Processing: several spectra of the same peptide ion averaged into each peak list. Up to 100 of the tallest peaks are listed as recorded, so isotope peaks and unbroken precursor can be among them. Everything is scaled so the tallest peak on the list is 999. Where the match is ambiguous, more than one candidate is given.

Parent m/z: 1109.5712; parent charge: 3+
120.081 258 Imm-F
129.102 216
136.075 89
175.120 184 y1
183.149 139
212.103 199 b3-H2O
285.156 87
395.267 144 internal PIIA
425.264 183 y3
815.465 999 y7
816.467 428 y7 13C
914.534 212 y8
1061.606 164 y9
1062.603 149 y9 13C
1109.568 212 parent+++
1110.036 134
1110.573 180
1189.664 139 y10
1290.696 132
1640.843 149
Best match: ATGMTDADFGKPIIAVVN[Deamidated]SFTQFVPGHVHLR [0.60]

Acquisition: Sample origin: Escherichia coli. Fragmentation | HCD.